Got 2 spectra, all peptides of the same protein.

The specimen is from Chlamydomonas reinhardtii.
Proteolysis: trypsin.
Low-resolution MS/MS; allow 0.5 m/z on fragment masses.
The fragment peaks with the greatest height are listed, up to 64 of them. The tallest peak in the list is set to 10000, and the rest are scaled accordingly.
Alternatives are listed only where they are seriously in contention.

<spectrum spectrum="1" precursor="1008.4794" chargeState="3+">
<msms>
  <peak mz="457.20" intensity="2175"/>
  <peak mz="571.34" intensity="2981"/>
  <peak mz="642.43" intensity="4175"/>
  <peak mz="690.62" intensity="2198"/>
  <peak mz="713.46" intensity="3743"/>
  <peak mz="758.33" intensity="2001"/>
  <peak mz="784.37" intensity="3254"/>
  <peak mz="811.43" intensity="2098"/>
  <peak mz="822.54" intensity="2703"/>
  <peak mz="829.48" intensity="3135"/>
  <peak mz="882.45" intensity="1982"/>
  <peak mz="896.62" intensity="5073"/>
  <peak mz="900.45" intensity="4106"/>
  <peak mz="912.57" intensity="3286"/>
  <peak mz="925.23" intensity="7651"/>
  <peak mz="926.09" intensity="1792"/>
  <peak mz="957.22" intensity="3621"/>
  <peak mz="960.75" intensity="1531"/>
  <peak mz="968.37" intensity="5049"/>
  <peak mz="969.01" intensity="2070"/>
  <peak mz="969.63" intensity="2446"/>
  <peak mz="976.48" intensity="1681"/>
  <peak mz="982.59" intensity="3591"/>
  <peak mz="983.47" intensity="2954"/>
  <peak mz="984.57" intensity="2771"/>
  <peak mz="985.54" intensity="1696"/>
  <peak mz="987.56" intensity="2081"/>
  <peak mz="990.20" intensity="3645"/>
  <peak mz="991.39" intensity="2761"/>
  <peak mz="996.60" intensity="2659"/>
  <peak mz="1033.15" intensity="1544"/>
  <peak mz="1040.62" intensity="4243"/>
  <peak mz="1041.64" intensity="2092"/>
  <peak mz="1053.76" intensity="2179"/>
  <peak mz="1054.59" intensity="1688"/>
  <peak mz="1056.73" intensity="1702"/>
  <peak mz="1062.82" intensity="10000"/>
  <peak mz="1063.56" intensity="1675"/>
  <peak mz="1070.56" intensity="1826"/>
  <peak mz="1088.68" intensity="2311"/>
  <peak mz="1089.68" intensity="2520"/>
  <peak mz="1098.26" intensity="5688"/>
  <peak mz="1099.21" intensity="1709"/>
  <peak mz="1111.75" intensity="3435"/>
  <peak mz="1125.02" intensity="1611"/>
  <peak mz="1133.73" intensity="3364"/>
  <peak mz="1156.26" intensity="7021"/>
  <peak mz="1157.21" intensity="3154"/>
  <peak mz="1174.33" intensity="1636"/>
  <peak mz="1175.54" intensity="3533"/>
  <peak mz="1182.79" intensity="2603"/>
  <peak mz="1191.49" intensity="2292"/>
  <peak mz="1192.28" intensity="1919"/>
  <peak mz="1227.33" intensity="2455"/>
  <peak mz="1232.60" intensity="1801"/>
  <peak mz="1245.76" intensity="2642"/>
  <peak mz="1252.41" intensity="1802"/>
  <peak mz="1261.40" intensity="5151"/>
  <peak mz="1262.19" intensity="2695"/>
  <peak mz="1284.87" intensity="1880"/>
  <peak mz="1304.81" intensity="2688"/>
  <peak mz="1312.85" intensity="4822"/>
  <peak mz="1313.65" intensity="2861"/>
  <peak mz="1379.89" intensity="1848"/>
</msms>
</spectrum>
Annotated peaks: y6 (571.34) | y7 (642.43) | y8 (713.46) | y10 (912.57) | y12 (1040.62) | y19^2 (896.62) | y20^2 (925.23) | y21^2 (968.37) | y23^2 (1062.82) | y24^2 (1098.26) | y25^2 (1133.73) | y28^2 (1261.40) | y29^2 (1304.81) | b8 (758.33) | b9 (829.48) | b10 (900.45) | b11 (987.56) | b12 (1088.68) | b13 (1175.54) | b14 (1232.60) | b20^2 (957.22) | b23^2 (1056.73) | b25^2 (1156.26) | b26^2 (1191.49) | b27^2 (1227.33) | b29^2 (1312.85) | y23-H2O^2 (1053.76) | b9-H2O (811.43) | b10-H2O (882.45) | b12-H2O (1070.56) | y5 or y10^2 (457.20) | y9 or y17^2 (784.37) | y13 or b24-H2O^2 (1111.75) | y14 or b26-H2O^2 (1182.79) | y12 iso1 (1041.64)
Best hit: ASEQSPSAAASTSGPQQQQAAGAQAAANGPAGR [confident]

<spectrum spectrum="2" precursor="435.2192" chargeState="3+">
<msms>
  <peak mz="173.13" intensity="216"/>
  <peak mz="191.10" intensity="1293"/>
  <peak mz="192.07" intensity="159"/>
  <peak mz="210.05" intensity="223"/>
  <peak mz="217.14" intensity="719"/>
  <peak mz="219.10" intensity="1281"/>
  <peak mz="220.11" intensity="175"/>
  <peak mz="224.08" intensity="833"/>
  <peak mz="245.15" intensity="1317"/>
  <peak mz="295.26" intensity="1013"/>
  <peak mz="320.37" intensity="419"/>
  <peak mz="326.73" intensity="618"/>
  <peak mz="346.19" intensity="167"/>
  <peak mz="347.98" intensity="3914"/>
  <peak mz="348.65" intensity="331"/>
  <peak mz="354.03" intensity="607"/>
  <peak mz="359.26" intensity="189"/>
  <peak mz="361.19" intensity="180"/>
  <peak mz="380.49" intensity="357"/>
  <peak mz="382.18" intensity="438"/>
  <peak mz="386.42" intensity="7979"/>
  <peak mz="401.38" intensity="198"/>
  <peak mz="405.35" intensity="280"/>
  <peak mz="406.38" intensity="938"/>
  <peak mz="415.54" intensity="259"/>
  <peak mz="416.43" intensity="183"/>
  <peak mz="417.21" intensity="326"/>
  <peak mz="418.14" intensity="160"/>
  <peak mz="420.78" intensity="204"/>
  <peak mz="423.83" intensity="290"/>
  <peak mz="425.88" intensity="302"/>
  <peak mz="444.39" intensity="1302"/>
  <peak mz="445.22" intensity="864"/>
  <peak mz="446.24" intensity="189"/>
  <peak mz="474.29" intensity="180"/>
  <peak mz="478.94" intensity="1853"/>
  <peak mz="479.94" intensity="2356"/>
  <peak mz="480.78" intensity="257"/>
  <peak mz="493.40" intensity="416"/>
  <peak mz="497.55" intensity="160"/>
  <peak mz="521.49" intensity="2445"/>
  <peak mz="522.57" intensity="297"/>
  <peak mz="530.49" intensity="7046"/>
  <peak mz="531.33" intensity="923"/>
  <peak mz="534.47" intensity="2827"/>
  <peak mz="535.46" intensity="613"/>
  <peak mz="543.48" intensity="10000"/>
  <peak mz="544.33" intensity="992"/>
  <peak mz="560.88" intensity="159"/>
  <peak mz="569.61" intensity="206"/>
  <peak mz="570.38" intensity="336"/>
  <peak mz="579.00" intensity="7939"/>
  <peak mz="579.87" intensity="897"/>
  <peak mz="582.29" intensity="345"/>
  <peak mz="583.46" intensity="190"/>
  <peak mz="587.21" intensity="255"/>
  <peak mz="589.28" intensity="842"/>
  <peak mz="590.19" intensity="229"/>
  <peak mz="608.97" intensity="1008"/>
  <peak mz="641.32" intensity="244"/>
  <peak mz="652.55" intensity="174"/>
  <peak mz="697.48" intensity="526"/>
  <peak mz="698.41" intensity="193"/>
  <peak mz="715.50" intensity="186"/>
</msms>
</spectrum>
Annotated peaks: y5 (582.29) | y7^2 (405.35) | y9^2 (543.48) | y10^3 (386.42) | b2 (219.10) | b5 (608.97) | a2 (191.10) | y3 or b3 (347.98) | y8^2 or b8^2 (478.94) | y10^2 or b10^2 (579.00)
Best hit: FAEFNIHPNSK [confident]

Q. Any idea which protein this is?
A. ATP-dependent RNA helicase (CHLRE_16g661900v5, A0A2K3CTK9).

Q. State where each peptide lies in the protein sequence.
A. FAEFNIHPNSK (70-80), ASEQSPSAAASTSGPQQQQAAGAQAAANGPAGR (1206-1238).

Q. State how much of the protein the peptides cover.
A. 3% (44 of 1447 residues).